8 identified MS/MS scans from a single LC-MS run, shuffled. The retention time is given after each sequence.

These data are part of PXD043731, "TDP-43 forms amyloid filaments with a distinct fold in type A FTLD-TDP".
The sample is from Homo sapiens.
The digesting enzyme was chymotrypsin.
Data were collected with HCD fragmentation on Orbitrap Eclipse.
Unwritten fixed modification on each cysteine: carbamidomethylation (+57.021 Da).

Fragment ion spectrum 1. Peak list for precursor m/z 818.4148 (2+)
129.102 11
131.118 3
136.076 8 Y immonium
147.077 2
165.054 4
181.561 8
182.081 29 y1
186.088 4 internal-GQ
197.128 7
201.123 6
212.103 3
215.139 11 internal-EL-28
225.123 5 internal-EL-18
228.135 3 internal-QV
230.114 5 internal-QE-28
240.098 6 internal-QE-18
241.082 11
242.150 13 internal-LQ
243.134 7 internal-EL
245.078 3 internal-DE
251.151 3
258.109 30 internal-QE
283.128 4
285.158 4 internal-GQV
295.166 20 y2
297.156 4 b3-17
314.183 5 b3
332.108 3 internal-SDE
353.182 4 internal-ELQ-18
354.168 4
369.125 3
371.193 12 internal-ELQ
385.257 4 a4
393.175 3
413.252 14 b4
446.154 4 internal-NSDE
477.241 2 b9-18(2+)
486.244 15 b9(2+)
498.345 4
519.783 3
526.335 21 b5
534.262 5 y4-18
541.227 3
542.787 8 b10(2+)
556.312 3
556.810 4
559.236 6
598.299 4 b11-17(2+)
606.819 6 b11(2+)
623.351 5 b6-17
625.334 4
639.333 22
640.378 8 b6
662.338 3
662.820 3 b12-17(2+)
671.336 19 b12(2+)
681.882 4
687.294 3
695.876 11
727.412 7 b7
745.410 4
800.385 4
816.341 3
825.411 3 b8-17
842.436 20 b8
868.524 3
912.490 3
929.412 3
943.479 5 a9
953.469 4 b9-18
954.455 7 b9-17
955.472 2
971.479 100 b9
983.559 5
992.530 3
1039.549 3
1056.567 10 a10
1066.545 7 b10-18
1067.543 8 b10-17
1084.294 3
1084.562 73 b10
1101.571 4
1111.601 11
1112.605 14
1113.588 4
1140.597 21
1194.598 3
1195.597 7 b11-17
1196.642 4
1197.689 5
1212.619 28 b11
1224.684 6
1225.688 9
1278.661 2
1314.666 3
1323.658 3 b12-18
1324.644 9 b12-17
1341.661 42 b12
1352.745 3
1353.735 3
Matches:
- KGQVLNSDELQELY - very strong, 99%
Eluted at 77.5 min

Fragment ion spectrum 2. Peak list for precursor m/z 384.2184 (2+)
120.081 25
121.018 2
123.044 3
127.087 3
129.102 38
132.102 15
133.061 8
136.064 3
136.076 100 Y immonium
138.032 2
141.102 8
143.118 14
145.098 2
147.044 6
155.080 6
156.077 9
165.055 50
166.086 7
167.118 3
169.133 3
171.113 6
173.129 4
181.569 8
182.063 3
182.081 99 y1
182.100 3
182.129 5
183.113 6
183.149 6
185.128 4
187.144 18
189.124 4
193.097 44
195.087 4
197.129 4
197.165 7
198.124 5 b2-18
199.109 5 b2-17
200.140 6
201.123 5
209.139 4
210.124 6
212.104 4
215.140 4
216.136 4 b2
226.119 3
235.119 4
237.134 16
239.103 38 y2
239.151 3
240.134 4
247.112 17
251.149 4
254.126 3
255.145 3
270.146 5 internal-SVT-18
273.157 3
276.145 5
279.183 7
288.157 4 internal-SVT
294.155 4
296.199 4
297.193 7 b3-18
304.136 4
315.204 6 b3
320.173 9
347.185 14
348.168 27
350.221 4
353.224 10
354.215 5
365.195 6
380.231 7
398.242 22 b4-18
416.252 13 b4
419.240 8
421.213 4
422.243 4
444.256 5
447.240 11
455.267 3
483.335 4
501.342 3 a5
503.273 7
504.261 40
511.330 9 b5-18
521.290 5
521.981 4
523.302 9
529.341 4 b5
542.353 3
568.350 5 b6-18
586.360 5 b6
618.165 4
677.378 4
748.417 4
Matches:
- KSVTLGY - very strong, 99%
Eluted at 32.8 min

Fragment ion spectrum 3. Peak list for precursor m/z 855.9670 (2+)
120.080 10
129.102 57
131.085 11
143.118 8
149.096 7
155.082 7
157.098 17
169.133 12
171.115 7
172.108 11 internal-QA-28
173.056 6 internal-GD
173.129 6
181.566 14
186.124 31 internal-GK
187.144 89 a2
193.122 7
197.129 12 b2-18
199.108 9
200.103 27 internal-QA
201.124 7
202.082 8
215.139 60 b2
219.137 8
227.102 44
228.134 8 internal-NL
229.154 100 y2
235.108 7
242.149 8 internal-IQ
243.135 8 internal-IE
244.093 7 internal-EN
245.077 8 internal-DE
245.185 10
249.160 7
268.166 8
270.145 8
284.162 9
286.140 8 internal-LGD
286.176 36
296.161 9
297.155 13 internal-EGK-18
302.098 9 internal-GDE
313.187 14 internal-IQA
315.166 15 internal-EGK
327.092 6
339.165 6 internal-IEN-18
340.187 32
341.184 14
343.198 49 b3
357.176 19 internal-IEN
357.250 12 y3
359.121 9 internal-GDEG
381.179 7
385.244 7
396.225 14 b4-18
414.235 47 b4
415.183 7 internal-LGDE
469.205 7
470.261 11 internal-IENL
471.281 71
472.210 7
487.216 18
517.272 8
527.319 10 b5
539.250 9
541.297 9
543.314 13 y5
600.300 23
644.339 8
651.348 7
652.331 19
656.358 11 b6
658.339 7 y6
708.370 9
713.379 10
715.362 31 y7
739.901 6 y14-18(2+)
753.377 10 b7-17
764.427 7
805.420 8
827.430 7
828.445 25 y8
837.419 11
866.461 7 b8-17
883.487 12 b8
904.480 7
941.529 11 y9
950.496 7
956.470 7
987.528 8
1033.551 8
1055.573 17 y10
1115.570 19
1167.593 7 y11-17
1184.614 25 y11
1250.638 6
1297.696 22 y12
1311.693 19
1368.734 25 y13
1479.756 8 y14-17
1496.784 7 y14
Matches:
- TIQAIENLLGDEGKPL - very strong, 99%
Eluted at 102.6 min

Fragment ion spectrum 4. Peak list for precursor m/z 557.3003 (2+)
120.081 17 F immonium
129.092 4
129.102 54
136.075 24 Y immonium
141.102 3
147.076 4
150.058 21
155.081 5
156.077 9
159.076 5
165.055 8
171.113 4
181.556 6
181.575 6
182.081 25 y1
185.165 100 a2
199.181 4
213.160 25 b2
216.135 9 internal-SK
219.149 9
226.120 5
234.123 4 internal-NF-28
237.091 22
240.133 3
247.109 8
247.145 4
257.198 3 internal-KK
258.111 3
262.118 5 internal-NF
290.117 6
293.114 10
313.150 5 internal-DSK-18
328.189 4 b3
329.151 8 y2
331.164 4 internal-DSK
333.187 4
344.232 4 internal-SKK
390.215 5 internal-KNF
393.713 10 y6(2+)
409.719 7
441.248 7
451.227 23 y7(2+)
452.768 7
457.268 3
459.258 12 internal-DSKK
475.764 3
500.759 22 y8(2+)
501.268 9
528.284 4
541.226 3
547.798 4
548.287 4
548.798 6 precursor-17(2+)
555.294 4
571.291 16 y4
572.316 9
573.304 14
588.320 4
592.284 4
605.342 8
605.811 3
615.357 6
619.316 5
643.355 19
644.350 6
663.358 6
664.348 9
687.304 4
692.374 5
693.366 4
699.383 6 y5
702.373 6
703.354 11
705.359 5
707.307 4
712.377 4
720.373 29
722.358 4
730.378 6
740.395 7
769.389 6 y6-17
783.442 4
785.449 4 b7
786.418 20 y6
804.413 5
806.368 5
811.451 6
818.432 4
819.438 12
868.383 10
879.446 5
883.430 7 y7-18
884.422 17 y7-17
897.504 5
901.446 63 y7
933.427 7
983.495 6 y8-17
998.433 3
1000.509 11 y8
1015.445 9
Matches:
- LVDSKKNFY - very strong, 99%
Eluted at 27.5 min

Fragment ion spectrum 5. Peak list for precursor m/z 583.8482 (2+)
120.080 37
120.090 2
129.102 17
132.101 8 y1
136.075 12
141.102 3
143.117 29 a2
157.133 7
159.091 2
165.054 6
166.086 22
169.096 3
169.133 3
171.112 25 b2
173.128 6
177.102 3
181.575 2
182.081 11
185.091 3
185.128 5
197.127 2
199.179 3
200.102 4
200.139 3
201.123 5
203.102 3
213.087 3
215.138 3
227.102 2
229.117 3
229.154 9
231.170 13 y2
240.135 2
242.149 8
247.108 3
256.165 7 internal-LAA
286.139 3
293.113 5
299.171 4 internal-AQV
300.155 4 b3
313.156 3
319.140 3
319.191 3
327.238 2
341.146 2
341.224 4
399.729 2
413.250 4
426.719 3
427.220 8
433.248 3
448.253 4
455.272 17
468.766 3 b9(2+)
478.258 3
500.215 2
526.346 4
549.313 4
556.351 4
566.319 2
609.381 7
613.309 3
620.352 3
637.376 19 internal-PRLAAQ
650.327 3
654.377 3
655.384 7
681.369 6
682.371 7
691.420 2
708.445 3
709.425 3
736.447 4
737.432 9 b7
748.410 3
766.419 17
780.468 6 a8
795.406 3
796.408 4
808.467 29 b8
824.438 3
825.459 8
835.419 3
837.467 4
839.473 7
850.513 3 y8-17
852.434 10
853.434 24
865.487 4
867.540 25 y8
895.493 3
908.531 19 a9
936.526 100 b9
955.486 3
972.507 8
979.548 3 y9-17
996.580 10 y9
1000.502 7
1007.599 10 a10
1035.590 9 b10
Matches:
- AVEPRLAAQVL - very strong, 99%
Likely co-fragmented peptide: RAINPENGFF [z=2] - y1 (166.09); y2 (313.16); b4 (455.27); b6 (681.37); b7 (795.41); b8 (852.43)
Eluted at 68.4 min

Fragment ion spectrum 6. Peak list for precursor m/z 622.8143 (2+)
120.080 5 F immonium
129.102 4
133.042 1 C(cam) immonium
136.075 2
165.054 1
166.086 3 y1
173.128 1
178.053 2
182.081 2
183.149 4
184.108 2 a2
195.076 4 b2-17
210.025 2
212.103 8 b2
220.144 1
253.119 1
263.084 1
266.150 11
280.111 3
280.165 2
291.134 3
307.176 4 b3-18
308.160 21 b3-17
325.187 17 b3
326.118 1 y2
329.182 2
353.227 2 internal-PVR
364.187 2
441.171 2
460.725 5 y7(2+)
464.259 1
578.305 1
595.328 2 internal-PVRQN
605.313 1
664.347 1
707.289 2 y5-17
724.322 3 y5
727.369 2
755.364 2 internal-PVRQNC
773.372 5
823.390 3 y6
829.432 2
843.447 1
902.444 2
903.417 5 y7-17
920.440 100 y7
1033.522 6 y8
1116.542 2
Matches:
- NPIPVRQNCF - very strong, 99%
Eluted at 46.5 min

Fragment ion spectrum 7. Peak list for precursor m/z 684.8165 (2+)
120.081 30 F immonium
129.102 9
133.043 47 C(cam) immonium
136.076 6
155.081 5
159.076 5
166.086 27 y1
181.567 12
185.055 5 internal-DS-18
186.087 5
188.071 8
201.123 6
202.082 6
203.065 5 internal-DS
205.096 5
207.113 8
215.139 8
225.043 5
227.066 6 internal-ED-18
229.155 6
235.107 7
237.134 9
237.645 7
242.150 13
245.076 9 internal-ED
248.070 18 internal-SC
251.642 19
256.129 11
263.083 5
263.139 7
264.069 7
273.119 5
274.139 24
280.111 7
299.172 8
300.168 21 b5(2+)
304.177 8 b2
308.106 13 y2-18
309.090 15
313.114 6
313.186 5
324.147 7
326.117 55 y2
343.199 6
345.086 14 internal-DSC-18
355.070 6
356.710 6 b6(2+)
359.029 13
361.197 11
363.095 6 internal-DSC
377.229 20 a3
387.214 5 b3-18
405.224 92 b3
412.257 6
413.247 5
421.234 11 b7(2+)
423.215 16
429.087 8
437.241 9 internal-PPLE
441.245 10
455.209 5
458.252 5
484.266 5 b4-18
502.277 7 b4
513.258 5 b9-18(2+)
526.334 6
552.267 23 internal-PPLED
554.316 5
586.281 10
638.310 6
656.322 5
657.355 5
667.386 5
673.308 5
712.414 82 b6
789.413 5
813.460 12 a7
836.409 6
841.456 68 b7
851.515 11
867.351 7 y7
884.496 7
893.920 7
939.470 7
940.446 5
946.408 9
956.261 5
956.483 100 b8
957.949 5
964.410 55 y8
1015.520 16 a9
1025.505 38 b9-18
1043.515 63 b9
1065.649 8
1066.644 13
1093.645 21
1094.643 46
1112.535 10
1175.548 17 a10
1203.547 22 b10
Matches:
- RFTPPLEDSCF - very strong, 99%
Eluted at 76.5 min

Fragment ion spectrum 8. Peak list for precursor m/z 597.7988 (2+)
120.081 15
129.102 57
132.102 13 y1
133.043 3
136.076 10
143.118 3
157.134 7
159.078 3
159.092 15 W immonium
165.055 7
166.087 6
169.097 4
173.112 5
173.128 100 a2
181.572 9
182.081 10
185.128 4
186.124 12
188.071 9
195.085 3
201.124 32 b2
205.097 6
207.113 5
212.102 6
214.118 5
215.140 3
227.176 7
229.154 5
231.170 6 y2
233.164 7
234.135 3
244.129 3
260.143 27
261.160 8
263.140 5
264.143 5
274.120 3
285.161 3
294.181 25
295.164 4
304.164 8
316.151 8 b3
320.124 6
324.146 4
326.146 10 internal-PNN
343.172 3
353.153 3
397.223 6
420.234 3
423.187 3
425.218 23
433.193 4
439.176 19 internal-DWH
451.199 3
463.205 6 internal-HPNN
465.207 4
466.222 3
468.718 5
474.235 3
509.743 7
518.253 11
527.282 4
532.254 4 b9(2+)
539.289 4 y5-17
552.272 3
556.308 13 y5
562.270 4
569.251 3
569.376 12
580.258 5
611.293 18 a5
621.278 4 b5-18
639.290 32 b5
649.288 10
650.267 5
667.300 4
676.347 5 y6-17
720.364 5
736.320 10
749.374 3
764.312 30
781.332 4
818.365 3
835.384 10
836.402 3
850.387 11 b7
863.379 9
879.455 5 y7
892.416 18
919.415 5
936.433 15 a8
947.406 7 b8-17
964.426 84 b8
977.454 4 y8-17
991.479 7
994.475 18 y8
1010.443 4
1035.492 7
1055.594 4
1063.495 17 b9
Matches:
- SLDWHPNNVL - very strong, 99%
Eluted at 77.9 min